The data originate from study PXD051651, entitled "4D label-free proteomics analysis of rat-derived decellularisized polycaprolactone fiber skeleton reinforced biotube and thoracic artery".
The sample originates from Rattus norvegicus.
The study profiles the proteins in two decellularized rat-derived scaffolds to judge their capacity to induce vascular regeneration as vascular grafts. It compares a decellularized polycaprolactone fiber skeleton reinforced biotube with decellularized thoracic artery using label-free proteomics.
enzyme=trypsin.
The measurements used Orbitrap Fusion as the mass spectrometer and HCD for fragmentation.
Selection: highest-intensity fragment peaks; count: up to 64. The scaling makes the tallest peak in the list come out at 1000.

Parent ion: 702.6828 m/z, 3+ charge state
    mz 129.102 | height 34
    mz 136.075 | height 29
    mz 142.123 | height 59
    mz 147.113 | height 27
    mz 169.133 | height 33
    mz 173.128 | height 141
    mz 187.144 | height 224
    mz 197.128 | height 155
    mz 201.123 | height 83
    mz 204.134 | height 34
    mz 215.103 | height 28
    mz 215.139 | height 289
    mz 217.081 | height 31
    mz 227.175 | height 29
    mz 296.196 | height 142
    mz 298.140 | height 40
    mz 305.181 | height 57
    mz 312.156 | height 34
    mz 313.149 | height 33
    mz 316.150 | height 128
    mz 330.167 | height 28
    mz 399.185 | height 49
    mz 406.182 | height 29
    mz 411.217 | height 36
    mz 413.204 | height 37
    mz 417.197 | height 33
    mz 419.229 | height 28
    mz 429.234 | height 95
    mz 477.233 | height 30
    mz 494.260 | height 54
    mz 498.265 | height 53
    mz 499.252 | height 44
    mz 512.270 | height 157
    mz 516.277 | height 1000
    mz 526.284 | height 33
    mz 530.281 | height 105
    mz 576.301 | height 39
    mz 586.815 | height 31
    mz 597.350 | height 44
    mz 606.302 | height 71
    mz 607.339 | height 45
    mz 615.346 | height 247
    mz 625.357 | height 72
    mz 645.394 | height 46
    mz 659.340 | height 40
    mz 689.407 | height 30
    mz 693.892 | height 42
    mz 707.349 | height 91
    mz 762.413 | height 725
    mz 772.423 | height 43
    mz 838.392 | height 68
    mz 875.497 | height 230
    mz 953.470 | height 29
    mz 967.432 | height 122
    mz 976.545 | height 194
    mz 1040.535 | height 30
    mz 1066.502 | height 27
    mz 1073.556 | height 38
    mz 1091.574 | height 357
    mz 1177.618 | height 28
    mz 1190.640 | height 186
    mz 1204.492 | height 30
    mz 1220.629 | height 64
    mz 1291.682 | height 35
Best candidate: LGVTDLQANQVEMTSLC[+57.0215]AR - 90%
Molecular formula: C86H148N26O31S2
Precursor error: +1.0 ppm
Matched intensity: 7%
Cleavages seen: 6 of 18
Species: Rattus norvegicus
Precursor neutral mass: 2105.027 Da
Termini: one end was not made by the enzyme
Order taken from the database: L1-Q10, S15-L16, C17-R19
Fragment matches: 406.182 y3 | 606.302 y5 | 707.349 y6 | 838.392 y7 | 967.432 y8 | 1066.502 y9 | 1040.535 b10